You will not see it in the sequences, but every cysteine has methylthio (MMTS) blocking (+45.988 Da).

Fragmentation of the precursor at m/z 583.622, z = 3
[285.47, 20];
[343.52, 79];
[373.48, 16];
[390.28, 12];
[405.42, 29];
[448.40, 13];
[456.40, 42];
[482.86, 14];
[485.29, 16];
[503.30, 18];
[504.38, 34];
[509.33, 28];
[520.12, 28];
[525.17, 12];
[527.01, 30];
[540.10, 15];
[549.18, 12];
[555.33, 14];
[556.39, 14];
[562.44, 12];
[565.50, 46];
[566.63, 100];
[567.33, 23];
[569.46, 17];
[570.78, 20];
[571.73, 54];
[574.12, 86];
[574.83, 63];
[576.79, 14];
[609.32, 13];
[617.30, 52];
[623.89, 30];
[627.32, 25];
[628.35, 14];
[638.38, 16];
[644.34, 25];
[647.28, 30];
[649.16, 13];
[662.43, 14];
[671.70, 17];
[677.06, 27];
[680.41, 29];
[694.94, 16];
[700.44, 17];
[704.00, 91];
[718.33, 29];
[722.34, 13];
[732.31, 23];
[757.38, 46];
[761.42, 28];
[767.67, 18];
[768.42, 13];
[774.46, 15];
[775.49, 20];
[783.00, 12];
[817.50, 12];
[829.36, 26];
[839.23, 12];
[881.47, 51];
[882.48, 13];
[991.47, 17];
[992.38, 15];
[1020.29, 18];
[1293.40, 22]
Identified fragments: 390.28 = b3 | 456.40 = y4 | 485.29 = b4-H2O | 503.30 = b4 | 509.33 = y9^2+ | 525.17 = b9^2+ | 566.63 = y10^2+ | 617.30 = b5 | 623.89 = y11^2+ | 638.38 = b11-H2O^2+ | 647.28 = b11^2+ | 680.41 = y12^2+ | 694.94 = b12-H2O^2+ | 700.44 = y6 | 704.00 = b12^2+ | 732.31 = b6 | 757.38 = y7 | 829.36 = b7
Candidate sequences:
1) EFLLNDPYGDELPAR | very high
Molecular formula: C79H117N19O26 | Theoretical neutral mass: 1747.8417 Da | Share of listed intensity explained: 35% | Residues whose order the peaks leave open: E1-L3, D10-E11, P13-R15

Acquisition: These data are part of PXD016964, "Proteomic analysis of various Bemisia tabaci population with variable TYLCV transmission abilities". Taxonomy: Bemisia tabaci. Recorded for this sample: material: whole adult insects; medium: cotton seedlings. Protein digestion was performed with trypsin. Mass spectrometer used: LTQ Orbitrap Velos. The fragment scans are low resolution (about ±0.5 m/z).